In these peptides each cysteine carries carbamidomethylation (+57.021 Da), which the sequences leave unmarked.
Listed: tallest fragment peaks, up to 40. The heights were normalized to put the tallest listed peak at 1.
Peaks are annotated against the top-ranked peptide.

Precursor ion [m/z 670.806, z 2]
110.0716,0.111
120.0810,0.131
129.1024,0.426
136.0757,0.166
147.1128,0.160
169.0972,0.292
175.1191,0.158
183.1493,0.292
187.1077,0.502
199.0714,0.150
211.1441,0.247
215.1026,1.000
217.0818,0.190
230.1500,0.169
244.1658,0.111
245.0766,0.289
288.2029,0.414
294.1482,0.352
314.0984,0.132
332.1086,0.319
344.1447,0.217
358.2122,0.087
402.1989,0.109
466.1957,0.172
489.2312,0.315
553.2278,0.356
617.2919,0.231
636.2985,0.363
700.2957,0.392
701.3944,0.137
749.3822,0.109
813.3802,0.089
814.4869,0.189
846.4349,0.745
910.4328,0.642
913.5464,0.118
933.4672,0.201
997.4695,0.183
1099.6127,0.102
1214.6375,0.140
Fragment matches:
120.0810	immonium F
129.1024	y1-H2O
147.1128	y1
187.1077	a2
215.1026	b2
230.1500	y2-CH4SO
294.1482	y2
314.0984	internal-DES-H2O
332.1086	internal-DES
344.1447	b3
358.2122	internal-PLF
402.1989	y4-CH4SO
466.1957	y4
489.2312	y5-CH4SO
553.2278	y5
617.2919	internal-PLFSGD
636.2985	y6-CH4SO
700.2957	y6
749.3822	y7-CH4SO
813.3802	y7
846.4349	y8-CH4SO
910.4328	y8
933.4672	y9-CH4SO
997.4695	y9
Putative IDs:
1) VDESPLFSGDM[+15.9949]K [near certain, 99%]
PTMs: oxidation on M11
Molecular formula: C57H89N13O22S
Theoretical neutral mass: 1339.5966 Da
Share of listed intensity explained: 70%
Backbone bonds with an ion: 9 of 11
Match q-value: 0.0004
Order taken from the database: V1-D2, G9-D10

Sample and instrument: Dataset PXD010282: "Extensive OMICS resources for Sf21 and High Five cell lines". Species in the dataset: Spodoptera frugiperda and Trichoplusia ni. The sample: strain: Sf21; material: cells; extract: tryptic peptides, high pH reversed-phase prefractionated; method: MaxQuant Andromeda peak list, HCD FTMS. Digest: trypsin. Fragment m/z values are singly charged equivalents where a charge could be assigned, and as recorded otherwise.